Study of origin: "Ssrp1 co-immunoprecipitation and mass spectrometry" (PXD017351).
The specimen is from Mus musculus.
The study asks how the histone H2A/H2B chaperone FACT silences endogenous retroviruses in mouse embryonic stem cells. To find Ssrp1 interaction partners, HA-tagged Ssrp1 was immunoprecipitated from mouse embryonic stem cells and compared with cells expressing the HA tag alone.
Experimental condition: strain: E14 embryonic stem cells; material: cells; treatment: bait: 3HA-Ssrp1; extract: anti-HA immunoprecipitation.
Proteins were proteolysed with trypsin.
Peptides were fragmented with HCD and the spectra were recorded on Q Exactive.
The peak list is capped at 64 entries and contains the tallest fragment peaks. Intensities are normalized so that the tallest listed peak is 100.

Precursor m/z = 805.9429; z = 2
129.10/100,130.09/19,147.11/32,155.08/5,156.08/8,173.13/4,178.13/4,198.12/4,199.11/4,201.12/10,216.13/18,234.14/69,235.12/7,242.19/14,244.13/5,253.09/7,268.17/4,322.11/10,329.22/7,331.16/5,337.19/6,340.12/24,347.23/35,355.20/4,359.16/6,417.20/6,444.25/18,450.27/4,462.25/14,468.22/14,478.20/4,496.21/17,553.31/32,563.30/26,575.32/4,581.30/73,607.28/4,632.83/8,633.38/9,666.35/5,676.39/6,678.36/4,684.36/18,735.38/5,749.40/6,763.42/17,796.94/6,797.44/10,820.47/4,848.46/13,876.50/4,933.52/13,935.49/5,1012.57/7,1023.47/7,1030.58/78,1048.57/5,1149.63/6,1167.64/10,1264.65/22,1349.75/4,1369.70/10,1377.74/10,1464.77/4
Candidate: IKSDHPGISITDLSK (very strong, 99%)
Modifications: none
Theoretical neutral mass: 1609.8675 Da
Explained intensity: 88%
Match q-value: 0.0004
Protein match: FACT complex subunit SSRP1 (Ssrp1, Q08943)
Residues: 565-579
Species: Mus musculus
Order taken from the database: none
Peaks accounted for: 147.11 y1 | 234.14 y2 | 347.23 y3 | 462.25 y4 | 563.30 y5 | 676.39 y6 | 763.42 y7 | 876.50 y8 | 933.52 y9 | 1030.58 y10 | 1167.64 y11 | 1369.70 y13 | 749.40 y14++ | 242.19 b2 | 329.22 b3 | 444.25 b4 | 581.30 b5 | 678.36 b6 | 735.38 b7 | 848.46 b8 | 935.49 b9 | 1048.57 b10 | 1149.63 b11 | 575.32 b11++ | 1264.65 b12 | 632.83 b12++ | 1377.74 b13 | 1464.77 b14 | 129.10 y1-H2O | 130.09 y1-NH3 | 216.13 y2-H2O | 1012.57 y10-H2O | 553.31 a5 | 820.47 a8 | 796.94 prec-H2O++ | 155.08 PG internal | 173.13 IS-CO internal | 201.12 IS internal | 235.12 HP internal | 253.09 DH internal | 268.17 PGI internal | 322.11 SDH-H2O internal | 331.16 KSD internal | 340.12 SDH internal | 355.20 PGIS internal | 417.20 SITD internal | 468.22 KSDH internal | 797.44 prec-H2O++ isotope